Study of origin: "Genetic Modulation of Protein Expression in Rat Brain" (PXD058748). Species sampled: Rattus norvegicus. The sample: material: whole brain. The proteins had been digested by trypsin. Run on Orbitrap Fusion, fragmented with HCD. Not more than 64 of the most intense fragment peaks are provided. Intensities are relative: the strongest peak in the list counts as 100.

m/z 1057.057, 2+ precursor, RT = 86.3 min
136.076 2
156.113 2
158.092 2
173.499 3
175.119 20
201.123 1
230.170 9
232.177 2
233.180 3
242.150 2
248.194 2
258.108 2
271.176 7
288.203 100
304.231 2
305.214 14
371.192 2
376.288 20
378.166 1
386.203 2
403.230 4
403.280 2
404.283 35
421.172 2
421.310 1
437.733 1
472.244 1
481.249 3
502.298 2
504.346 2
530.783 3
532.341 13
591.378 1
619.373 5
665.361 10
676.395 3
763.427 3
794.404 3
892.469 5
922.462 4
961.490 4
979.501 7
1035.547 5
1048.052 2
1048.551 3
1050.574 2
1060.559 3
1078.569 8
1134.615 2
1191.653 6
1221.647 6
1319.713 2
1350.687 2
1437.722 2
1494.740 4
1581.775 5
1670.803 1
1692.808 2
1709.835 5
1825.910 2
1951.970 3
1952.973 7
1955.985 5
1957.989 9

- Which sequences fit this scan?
  1. (tmtpro)-VQSGSESVIQEYVDLR: 99%

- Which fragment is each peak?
  immonium Y 136.076, y(1)-NH3 158.092, y(1) 175.119, internal-IQ 242.150, internal-QE 258.108, y(2)-NH3 271.176, y(2) 288.203, cleaved tag 305.214, internal-IQE 371.192, a(1) 376.288, internal-YVD 378.166, y(3)-NH3 386.203, y(3) 403.230, b(1) 404.283, internal-QEY 421.172, y(4) 502.298, a(2) 504.346, b(2) 532.341, a(3) 591.378, b(3) 619.373, y(5) 665.361, b(4) 676.395, b(5) 763.427, y(6) 794.404, b(6) 892.469, y(7) 922.462, b(7)-H2O 961.490, b(7) 979.501, y(8) 1035.547, p-H2O++ 1048.052, p-NH3++ 1048.551, a(8) 1050.574, b(8)-H2O 1060.559, b(8) 1078.569, y(9) 1134.615, b(9) 1191.653, y(10) 1221.647, b(10) 1319.713, y(11) 1350.687, y(12) 1437.722, y(13) 1494.740, y(14) 1581.775, y(15)-NH3 1692.808, y(15) 1709.835, b(14) 1825.910

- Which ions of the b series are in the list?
  b1, b2, b3, b4, b5, b6, b7, b8, b9, b10 and b14.

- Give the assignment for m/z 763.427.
  At m/z 763.427: b(5), corresponding to the first 5 residues (VQSGS), charge 1+.

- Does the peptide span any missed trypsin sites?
  None were missed.

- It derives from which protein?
  Plectin (Plec, P30427), residues 1445 to 1460 (not unique: other genes encoding it, 1).